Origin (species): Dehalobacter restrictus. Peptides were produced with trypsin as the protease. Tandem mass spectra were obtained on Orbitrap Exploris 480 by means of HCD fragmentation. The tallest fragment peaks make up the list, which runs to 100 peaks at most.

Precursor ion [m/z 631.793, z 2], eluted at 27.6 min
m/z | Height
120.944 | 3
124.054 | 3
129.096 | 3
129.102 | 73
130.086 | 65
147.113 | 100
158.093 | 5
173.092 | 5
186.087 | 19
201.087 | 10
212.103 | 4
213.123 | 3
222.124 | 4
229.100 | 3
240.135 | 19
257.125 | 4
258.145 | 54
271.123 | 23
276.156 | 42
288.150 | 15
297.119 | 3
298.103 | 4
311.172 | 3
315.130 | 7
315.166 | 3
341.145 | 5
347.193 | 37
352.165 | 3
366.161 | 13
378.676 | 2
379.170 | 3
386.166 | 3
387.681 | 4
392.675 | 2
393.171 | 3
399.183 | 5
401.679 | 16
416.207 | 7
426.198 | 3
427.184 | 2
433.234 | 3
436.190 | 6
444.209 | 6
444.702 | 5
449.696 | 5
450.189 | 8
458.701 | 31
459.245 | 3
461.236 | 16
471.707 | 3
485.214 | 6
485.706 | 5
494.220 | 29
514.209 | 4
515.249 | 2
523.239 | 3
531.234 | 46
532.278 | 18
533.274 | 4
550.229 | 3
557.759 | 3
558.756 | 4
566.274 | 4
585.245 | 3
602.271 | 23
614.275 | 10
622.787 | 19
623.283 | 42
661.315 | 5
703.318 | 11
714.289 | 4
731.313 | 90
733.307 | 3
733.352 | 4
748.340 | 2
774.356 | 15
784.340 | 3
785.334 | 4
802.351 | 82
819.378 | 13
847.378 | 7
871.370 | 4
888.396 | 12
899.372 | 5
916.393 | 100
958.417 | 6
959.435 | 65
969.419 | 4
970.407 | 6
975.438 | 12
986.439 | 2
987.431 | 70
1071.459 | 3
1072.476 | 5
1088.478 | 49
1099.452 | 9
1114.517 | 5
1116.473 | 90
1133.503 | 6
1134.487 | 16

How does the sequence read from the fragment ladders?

Precursor: m/z 631.793; charge: 2+; neutral mass: 1261.571 Da.

Reading the y ions from the C-terminus, with water plus a proton (19.018) as the start:
y1 147.113: +128.095 = K
y2 276.156: +129.043 = E
y3 347.193: +71.037 = A
y4 461.236: +114.043 = N
y5 532.278: +71.042 = A
y6 661.315: +129.037 = E
y 847.378: +186.063 = maybe W, or A + D, or E + G; order not shown
y 975.438: +128.060 = Q
From the final y ion to the full peptide (MH+): 287.14 = maybe M + R, or T + W; order not shown

b-ion series, N-terminus onward, starting at 1.007 (a proton):
b2 288.150: +287.143 = maybe M + R, or T + W; order not shown
b3 416.207: +128.057 = Q
b4 531.234: +115.027 = D
b5 602.271: +71.037 = A
b6 731.313: +129.042 = E
b7 802.351: +71.038 = A
b8 916.393: +114.042 = N
b9 987.431: +71.038 = A
b10 1116.473: +129.042 = E
From the final b ion to the whole peptide (MH+ minus water): 128.10 = K

Putting the steps together: <287.143>QDAEANAEK. This is not a full sequence.

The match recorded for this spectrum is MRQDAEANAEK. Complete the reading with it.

287.143 Da is MR, whose residues add up to 287.142.
Peptide mass: 1261.572 Da (calculated).

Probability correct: 99%
Peaks accounted for: 129.102 = y1-H2O+; 130.086 = y1-NH3+; 147.113 = y1+; 158.093 = internal AN-CO; 173.092 = internal AE-CO; 186.087 = internal AN; 201.087 = internal AE; 257.125 = internal ANA; 258.145 = y2-H2O+; 271.123 = b2-NH3+; 276.156 = y2+; 288.150 = b2+; 315.130 = internal QDA; 347.193 = y3+; 366.161 = b6++; 386.166 = internal AEAN; 392.675 = b7-H2O++; 399.183 = b3-NH3+; 401.679 = b7++; 416.207 = b3+; 444.209 = y4-NH3+; 449.696 = b8-H2O++; 450.189 = b8-NH3++; 458.701 = b8++; 461.236 = y4+; 485.214 = b9-H2O++; 485.706 = b9-NH3++; 494.220 = b9++; 514.209 = b4-NH3+; 515.249 = y5-NH3+; 531.234 = b4+; 532.278 = y5+; 550.229 = b10-NH3++; 557.759 = y10-NH3++; 566.274 = y10++; 585.245 = b5-NH3+; 602.271 = b5+; 622.787 = precursor-H2O++; 623.283 = precursor-NH3++; 661.315 = y6+; 703.318 = a6+; 714.289 = b6-NH3+; 731.313 = b6+; 774.356 = a7+; 784.340 = b7-H2O+; 802.351 = b7+; 847.378 = y8+; 888.396 = a8+; 899.372 = b8-NH3+; 916.393 = b8+; 958.417 = y9-NH3+; 959.435 = a9+; 969.419 = b9-H2O+; 970.407 = b9-NH3+; 975.438 = y9+; 987.431 = b9+; 1088.478 = a10+; 1099.452 = b10-NH3+; 1114.517 = y10-NH3+; 1116.473 = b10+